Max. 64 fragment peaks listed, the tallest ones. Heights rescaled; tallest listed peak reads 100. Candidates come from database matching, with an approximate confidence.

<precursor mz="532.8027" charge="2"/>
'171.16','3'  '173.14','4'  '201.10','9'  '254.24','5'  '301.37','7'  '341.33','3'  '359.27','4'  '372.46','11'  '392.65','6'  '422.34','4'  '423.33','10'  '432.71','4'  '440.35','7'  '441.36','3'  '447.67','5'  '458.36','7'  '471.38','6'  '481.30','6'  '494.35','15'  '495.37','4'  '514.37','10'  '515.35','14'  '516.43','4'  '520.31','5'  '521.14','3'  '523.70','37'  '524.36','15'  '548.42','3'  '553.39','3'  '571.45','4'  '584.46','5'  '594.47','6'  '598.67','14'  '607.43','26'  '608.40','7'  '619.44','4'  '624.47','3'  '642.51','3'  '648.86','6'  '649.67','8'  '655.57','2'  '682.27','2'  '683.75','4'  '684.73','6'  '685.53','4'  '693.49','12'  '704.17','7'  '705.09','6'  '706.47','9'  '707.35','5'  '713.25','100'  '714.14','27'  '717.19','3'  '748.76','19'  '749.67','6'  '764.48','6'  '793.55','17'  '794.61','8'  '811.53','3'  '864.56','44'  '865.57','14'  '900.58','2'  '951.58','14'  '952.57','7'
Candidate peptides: {"ISASVLAFEK": 0.99}
Error: -0.5 ppm
Intensity explained: 43%
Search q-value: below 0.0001
Order not fixed by the main ion series: F8-K10
Interpreted peaks: 173.14 = a2, 201.10 = b2, 254.24 = b3-H2O, 341.33 = b4-H2O, 359.27 = b4, 423.33 = y3, 440.35 = b5-H2O, 441.36 = b5-H2O isotope, 458.36 = b5, 494.35 = y4, 495.37 = y4 isotope, 523.70 = p-H2O²⁺, 553.39 = b6-H2O, 571.45 = b6, 607.43 = y5, 608.40 = y5 isotope, 624.47 = b7-H2O, 642.51 = b7, 706.47 = y6, 707.35 = y6 isotope, 793.55 = y7, 794.61 = y7 isotope, 864.56 = y8, 865.57 = y8 isotope, 900.58 = b9-H2O, 951.58 = y9, 952.57 = y9 isotope

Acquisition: Species in the dataset: Bathymodiolus thermophilus and Bathymodiolus azoricus. Digestion was done with trypsin. MS2 resolution: low (0.5 m/z tolerance).